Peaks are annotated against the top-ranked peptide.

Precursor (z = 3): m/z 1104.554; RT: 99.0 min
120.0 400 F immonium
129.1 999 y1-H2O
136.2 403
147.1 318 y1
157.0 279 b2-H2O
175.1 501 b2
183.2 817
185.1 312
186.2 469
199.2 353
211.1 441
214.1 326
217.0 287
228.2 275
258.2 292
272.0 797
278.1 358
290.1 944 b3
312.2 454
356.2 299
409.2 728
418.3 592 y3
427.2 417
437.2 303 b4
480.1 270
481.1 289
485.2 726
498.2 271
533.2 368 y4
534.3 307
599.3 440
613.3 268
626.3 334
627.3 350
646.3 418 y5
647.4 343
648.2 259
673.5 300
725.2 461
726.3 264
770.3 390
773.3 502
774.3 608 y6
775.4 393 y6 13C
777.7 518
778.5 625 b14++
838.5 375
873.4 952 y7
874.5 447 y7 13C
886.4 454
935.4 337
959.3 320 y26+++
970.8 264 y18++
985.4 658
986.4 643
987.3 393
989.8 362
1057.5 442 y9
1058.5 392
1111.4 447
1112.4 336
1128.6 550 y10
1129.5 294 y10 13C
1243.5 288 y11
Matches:
1) SSDFPLPFDHEVLASDPLTDAAIVQLDRDK - 99%
Modifications: none | Theoretical neutral mass: 3310.6358 Da | Intensity explained: 37% | Bond coverage: 14 of 29 | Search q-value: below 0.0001 | Protein: Uncharacterized protein (SPN3US_0070, G5DEG3) | Position in protein: 10-39 | Taxon: Salmonella phage | Observed mass: 3310.640 Da | Order not shown by the fragments: P5-V12, L13-A14, S15-T19, A22-I23, R28-D29

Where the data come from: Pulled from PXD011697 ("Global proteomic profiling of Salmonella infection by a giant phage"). The sample under study is from Salmonella phage SPN3US. Recorded for this sample: material: cells; medium: M9CA medium with glucose. The proteins had been digested by trypsin. Acquired on Orbitrap Fusion Lumos. Low-resolution MS/MS; allow 0.5 m/z on fragment masses.